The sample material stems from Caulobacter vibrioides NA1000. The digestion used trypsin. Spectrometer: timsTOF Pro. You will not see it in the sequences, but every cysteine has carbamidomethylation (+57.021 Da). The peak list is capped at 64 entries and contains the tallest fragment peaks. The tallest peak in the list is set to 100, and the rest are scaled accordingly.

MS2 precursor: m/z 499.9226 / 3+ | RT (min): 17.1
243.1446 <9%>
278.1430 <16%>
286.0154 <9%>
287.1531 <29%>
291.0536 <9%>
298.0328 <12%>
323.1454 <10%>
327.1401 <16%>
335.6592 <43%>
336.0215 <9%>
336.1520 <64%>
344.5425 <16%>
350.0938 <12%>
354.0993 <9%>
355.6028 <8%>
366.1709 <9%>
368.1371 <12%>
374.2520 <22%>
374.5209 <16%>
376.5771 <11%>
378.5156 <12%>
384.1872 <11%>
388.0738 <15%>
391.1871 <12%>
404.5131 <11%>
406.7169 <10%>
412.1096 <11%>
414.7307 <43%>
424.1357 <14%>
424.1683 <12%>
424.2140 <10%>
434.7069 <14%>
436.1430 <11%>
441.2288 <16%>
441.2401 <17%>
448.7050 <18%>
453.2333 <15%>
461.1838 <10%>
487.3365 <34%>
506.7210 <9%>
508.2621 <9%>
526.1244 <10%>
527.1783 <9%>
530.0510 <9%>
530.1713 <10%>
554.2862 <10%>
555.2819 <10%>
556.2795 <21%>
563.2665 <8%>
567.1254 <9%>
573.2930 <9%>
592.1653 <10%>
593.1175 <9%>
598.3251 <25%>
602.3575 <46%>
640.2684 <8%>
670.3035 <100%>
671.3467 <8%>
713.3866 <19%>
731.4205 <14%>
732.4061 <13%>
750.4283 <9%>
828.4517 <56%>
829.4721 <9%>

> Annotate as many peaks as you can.
374.25,y3
487.34,y4
602.36,y5
828.45,y7
414.73,y7++
441.24,b3
555.28,b4
278.14,b4++
670.30,b5
335.66,b5++
384.19,b6++
448.71,b7++
713.39,y6-H2O
287.15,b2-NH3
424.21,b3-NH3
327.14,b5-NH3++

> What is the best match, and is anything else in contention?
FRHNDPEDLAKR
Confidence in the match: 0.99
Competing matches: nothing close

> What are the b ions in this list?
b3, b4, b5, b6 and b7.

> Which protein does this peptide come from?
Serine palmitoyltransferase (spt, A0A0H3C7E9), residues 154 to 165.

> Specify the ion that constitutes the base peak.
At m/z 670.3035: b5, corresponding to the first 5 residues (FRHND), charge 1+.